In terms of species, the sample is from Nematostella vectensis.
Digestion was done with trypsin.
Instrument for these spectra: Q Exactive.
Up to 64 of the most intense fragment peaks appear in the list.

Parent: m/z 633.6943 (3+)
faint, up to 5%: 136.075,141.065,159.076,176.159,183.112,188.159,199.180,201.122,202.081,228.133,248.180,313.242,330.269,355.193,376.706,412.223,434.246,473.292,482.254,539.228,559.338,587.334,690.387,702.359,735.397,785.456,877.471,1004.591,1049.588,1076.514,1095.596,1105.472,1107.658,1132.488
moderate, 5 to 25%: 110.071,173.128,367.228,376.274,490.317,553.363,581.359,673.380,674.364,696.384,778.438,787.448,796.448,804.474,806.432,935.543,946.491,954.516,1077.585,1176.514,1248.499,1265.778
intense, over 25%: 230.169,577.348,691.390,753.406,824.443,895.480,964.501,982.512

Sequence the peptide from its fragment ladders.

The precursor appears at m/z 633.6943 with charge 3+; its neutral mass is 1898.061 Da.

y series (read from the C-terminus; start 19.018, water plus a proton):
y1 376.274: +357.256 = K(+229.16)
y2 490.317: +114.043 = N
y3 577.348: +87.031 = S
y4 691.390: +114.042 = N
y5 804.474: +113.084 = L/I
y7 1004.591: +200.117 = tentatively L/I + S, or T + V, order unknown
What remains between the final y ion and the whole peptide (MH+)? 894.48 = residues left unassigned

b ions, from the N-terminus, starting at a proton (1.007):
b1 367.228: +366.221 = H with the terminal +229.16
b3 581.359: +214.131 = tentatively L/I + T, order unknown
b4 696.384: +115.025 = D
b5 753.406: +57.022 = G
b6 824.443: +71.037 = A
b7 895.480: +71.037 = A
b8 982.512: +87.032 = S
b9 1095.596: +113.084 = L/I

What the steps support is (+229.16)-H[214.131 Da]DGAASLLNSNK(+229.16); they leave the rest open. L is written for L/I.

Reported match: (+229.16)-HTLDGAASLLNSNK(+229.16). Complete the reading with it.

214.131 Da is TL, whose residues add up to 214.132.
Peptide mass: 1898.063 Da (calculated).

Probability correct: 0.99
Identified fragments:
- 110.07: imm. H
- 141.07: int AS-18
- 159.08: int AS
- 173.13: int SL-28
- 183.11: int SL-18
- 201.12: int SL
- 202.08: int NS
- 228.13: int LN
- 230.17: tag ion
- 367.23: b1
- 376.27: y1
- 473.29: y2-17
- 490.32: y2
- 553.36: a3
- 559.34: y3-18
- 577.35: y3
- 581.36: b3
- 673.38: y4-18
- 674.36: y4-17
- 691.39: y4
- 696.38: b4
- 735.40: b5-18
- 753.41: b5
- 787.45: y5-17
- 796.45: a6
- 804.47: y5
- 806.43: b6-18
- 824.44: b6
- 877.47: b7-18
- 895.48: b7
- 954.52: a8
- 964.50: b8-18
- 982.51: b8
- 1004.59: y7
- 1077.59: b9-18
- 1095.60: b9